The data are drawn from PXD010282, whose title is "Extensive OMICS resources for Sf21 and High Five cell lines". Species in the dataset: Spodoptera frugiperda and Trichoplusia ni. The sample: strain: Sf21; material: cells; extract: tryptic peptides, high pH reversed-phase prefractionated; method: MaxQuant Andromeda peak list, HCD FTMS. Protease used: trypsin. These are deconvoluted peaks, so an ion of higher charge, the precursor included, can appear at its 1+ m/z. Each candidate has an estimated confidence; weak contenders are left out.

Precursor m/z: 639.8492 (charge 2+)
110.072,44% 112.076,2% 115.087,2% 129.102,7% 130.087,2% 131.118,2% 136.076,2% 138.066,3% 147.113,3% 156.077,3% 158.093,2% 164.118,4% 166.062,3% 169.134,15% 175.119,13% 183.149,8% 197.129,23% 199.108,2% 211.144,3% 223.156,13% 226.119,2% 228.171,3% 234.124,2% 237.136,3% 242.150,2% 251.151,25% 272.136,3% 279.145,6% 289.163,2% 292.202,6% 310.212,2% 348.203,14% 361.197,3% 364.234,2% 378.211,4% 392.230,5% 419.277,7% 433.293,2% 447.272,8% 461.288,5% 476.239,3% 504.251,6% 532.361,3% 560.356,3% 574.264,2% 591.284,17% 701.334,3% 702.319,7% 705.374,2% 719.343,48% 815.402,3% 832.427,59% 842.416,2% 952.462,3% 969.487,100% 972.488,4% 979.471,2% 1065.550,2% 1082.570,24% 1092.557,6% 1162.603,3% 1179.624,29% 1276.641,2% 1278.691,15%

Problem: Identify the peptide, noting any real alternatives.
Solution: VPIHLQSSQNR, 0.99

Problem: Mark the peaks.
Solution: 969.487 = y8, 832.427 = y7, 719.343 = y6, 110.072 = Imm-H, 1179.624 = y10, 251.151 = int IH, 1082.570 = y9, 197.129 = b2, 591.284 = y5, 1278.691 = prec, 169.134 = a2, 348.203 = int PIH, 175.119 = y1, 223.156 = int IH-CO, 183.149 = int PI-CO, 447.272 = b4, 702.319 = y6-NH3, 419.277 = a4, 292.202 = b3-H2O, 504.251 = y4, 461.288 = int PIHL, 815.402 = y7-NH3, 476.239 = y8-H2O 2+, 701.334 = y6-H2O, 952.462 = y8-NH3, 1162.603 = y10-NH3, 560.356 = b5, 272.136 = y2-NH3, 532.361 = a5, 211.144 = int PI, 158.093 = y1-NH3, 289.163 = y2, 574.264 = y5-NH3, 242.150 = int LQ, 310.212 = b3, 364.234 = int IHL, 1065.550 = y9-NH3